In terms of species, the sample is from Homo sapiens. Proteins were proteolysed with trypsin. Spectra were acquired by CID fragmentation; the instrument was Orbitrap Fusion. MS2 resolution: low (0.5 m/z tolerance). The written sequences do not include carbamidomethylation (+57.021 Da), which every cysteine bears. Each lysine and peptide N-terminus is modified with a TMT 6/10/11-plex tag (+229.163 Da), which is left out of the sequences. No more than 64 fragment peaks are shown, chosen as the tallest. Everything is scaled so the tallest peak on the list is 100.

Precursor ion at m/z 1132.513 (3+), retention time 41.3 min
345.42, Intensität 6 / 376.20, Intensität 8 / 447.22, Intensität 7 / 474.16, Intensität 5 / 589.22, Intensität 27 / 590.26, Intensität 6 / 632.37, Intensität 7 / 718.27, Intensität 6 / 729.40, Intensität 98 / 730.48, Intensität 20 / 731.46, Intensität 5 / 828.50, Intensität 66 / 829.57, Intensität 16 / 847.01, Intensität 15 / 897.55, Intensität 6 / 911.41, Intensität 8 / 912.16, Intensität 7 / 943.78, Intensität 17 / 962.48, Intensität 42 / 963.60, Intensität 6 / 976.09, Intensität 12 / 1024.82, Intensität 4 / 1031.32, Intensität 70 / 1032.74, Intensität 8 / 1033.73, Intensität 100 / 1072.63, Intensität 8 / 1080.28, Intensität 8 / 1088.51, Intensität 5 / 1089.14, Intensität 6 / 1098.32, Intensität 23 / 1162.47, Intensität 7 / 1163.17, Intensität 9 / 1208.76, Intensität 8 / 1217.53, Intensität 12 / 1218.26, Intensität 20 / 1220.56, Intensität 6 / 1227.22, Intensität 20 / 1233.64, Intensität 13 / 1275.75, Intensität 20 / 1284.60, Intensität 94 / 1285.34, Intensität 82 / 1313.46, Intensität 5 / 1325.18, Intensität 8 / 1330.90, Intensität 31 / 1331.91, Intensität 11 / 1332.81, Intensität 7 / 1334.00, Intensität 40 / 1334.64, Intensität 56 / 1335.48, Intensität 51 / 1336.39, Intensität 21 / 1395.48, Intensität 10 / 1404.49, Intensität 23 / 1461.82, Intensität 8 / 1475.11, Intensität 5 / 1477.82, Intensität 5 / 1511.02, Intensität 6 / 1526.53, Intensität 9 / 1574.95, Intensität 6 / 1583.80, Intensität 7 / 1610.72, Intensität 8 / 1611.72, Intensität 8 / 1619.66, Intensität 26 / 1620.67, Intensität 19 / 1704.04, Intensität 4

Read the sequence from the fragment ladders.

The precursor ion at m/z 1132.513 carries charge 3+, so its neutral mass is 3394.517 Da.

y ladder, read from the C-terminal end, beginning with water plus a proton (19.018):
y1 376.20: +357.18 = K(+229.16)
y2 447.22: +71.02 = A
y4 632.37: +185.15 = a gap that may be A + N, or G + Q (this step gives no order)
y5 729.40: +97.03 = P
y6 828.50: +99.10 = V
y7 943.78: +115.28 = D
y8 1072.63: +128.85 = E
y10 1330.90: +258.27 = a mass that would fit E + E
y12 1574.95: +244.05 = a gap that may be D + E, or F + P, or L/I + M, or M(+15.99) + P (this step gives no order)
How far from the last y ion to MH+? 1820.57 = residues not identified by this step

Series: b; read from: N-terminus; start: a proton (1.007):
b1 345.42: +344.41 = D with the terminal +229.16
b2 474.16: +128.74 = E
b3 589.22: +115.06 = D
b4 718.27: +129.05 = E
b6 962.48: +244.21 = a gap that may be D + E, or F + P, or L/I + M, or M(+15.99) + P (this step gives no order)
b8 1220.56: +258.08 = a mass that would fit E + E

Between the cleavages of b 1220.56 and y 1574.95, by the precursor mass: 601.02 = residues not identified by this step

These steps get as far as DEDE[244.21][258.08][601.02][244.05][258.27]EDVP[185.15]AK, leaving the gaps open.

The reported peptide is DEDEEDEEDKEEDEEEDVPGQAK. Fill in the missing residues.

ED weighs 244.070, for the gap of 244.21.
EE weighs 258.085, for the gap of 258.08.
DK[+229.1629]E weighs 601.327, for the gap of 601.02.
ED weighs 244.070, for the gap of 244.05.
EE weighs 258.085, for the gap of 258.27.
GQ weighs 185.080, for the gap of 185.15.
The peptide's calculated mass is 3394.515 Da.

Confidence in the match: 0.99
Peak annotations:
1033.73 b13++
729.40 y5
1284.60 b17++
1031.32 y14++
828.50 y6
962.48 b6
1334.00 b18++
1330.90 y10
589.22 b3
1404.49 y20++
1098.32 b14++
730.48 y5 M+1
1227.22 b16++
943.78 y7
829.57 y6 M+1
847.01 b10++
1217.53 y17++
976.09 b12++
1331.91 y10 M+1
1395.48 y20-H2O++ or y20-NH3++
1526.53 y22++
1208.76 y17-H2O++
911.41 b11++
1072.63 y8
1325.18 b18-H2O++
1461.82 y21++
376.20 y1
1162.47 b15++
632.37 y4
447.22 y2
718.27 b4
963.60 b6 M+1
1574.95 y12
590.26 b3 M+1
345.42 b1
1220.56 b8
1475.11 b21++
1088.51 y15++
474.16 b2